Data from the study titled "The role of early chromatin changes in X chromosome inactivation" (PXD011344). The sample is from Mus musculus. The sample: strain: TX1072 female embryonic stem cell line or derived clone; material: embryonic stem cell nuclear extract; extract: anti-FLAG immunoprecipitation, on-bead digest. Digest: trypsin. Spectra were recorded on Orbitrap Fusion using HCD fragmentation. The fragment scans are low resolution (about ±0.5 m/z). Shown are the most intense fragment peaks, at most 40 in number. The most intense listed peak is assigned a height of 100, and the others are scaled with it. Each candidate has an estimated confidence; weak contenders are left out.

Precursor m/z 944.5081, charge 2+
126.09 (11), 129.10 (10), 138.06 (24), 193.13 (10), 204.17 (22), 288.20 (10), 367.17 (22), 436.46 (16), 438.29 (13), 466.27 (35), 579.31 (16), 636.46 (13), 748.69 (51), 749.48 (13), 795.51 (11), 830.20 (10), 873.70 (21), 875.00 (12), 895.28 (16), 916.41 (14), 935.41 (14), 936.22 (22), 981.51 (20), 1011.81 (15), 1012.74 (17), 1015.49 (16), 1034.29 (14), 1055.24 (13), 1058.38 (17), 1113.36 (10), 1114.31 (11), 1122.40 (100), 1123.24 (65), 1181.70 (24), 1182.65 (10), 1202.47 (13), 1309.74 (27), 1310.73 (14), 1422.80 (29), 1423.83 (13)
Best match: AASHVLQTVWSYKELR (confidence 0.99)
Error: +0.7 ppm | Intensity explained: 37% | Protein: Splicing regulator ARVCF (Arvcf, P98203) | Protein positions: 822-837 | Precursor neutral mass: 1887.002 Da | Stretches of unproven order: T8-V9, S11-E14, L15-R16
Peak assignments: {"b_2-NH3": 126.09, "y_2": 288.20, "b_4": 367.17, "a_5": 438.29, "b_5": 466.27, "b_6": 579.31, "y_6": 795.51, "y_13(2+)": 830.20, "y_14(2+)": 873.70, "prec-H2O(2+)": 935.41, "y_7": 981.51, "y_9": 1181.70, "y_9 M+1": 1182.65, "y_10": 1309.74, "y_10 M+1": 1310.73, "y_11": 1422.80, "y_11 M+1": 1423.83}